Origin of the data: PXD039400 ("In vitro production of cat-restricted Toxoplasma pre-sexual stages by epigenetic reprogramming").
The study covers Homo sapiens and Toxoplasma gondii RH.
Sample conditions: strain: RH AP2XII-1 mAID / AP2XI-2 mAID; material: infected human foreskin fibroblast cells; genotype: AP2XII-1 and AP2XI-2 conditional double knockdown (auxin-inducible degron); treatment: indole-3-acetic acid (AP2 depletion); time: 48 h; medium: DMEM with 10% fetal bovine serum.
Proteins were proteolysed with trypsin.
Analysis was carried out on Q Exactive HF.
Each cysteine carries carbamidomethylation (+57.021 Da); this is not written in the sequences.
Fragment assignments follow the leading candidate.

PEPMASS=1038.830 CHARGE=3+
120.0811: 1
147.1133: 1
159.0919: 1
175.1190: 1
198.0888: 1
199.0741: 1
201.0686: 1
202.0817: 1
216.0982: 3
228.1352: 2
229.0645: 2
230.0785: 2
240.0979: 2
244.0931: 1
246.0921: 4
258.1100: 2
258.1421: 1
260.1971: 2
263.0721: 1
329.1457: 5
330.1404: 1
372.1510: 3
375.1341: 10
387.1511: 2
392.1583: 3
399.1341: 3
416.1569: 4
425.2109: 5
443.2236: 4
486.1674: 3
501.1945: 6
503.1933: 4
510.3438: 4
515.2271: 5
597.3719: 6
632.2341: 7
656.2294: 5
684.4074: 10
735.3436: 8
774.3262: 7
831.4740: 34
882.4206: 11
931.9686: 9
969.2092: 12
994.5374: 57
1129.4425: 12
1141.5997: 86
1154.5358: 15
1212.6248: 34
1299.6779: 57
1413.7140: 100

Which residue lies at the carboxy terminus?
K, lysine.

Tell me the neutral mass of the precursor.
Neutral mass = 3 × (m/z − 1.00728) = 3113.468 Da.

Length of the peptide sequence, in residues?
It has 26 residues.

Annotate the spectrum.
120.0811 (immonium F), 147.1133 (y1), 159.0919 (immonium W), 198.0888 (int(NT-H2O)), 202.0817 (int(NS)), 216.0982 (int(NT)), 228.1352 (int(IN)), 229.0645 (b2-NH3), 230.0785 (int(ND)), 240.0979 (int(EQ-H2O)), 244.0931 (int(NE)), 246.0921 (b2), 258.1100 (int(EQ)), 260.1971 (y2), 329.1457 (int(NDV)), 330.1404 (int(NTN)), 372.1510 (int(NEQ)), 375.1341 (b3), 387.1511 (int(EQE)), 416.1569 (int(WND)), 443.2236 (int(INTN)), 486.1674 (b4-NH3), 501.1945 (int(NEQE)), 503.1933 (b4), 510.3438 (y4), 515.2271 (int(WNDV)), 597.3719 (y5), 632.2341 (b5), 684.4074 (y6), 831.4740 (y7), 994.5374 (y8), 1141.5997 (y9), 1299.6779 (y11), 1413.7140 (y12)

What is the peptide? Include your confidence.
1. MNEQEWNDVINTNLNSAFYFSSHIIK [99%]